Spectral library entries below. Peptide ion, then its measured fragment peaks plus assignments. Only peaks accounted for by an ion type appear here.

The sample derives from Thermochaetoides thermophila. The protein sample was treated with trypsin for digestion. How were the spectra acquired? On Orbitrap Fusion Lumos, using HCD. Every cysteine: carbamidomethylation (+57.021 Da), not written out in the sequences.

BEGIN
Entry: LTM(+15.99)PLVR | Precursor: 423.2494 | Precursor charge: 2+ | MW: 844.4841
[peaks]
187.14 12 (a2),
197.13 7 (b2-H2O),
215.14 9 (b2),
242.67 4 (y4^2),
249.09 8 (int. TM(+15.99)),
257.16 4 (y2-NH3),
284.18 16 (y5-CH4SO^2),
316.18 7 (y5^2),
387.27 5 (y3),
391.25 10 (p-CH4SO^2),
467.30 5 (y4-NH3),
484.32 100 (y4),
567.36 30 (y5-CH4SO),
631.36 33 (y5),
668.41 12 (y6-CH4SO),
732.41 10 (y6)
END
Posterior probability: 0.99